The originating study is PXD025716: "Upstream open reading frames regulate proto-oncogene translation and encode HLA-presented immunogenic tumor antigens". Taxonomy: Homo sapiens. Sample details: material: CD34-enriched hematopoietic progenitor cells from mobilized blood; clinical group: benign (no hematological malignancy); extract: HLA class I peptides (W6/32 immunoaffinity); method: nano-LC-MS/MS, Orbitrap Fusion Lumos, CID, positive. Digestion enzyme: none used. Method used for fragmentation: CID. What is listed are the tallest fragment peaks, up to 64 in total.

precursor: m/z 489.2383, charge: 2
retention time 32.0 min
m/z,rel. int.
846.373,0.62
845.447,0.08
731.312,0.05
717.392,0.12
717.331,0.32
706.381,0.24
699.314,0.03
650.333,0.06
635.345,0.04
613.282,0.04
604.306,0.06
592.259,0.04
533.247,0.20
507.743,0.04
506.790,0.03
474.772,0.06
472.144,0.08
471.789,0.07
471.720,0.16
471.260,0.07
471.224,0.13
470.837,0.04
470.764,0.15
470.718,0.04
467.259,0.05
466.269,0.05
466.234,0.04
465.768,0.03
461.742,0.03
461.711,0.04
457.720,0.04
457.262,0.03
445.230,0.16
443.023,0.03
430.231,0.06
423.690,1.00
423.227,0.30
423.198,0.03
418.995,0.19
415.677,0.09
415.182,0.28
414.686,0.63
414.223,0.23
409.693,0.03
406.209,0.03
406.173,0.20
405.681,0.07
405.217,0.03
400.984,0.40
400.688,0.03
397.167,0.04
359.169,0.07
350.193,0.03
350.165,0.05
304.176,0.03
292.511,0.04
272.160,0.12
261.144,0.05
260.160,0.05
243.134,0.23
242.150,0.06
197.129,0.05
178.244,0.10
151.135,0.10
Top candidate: FRDNPSEL
Assignment confidence: secure
Could also be: n/a
Formula: C42H64N12O15
Precursor mass error: +0.7 ppm
Bonds covered: 4 of 7
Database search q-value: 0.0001
Protein: Actin-related protein 6 (ACTR6, Q9GZN1)
Position in protein: 136-143
Taxon: Homo sapiens
Observed mass: 976.462 Da
Residues the ladder does not order: F1-R2, D3-N4, P5-S6
What each peak is: 243.134 (y2-H2O+), 261.144 (y2+), 304.176 (b2+), 350.165 (b6-H2O++), 359.169 (b6++), 414.686 (b7-H2O++), 423.690 (b7++), 445.230 (y4+), 533.247 (b4+), 699.314 (b6-H2O+), 717.331 (b6+), 846.373 (b7+)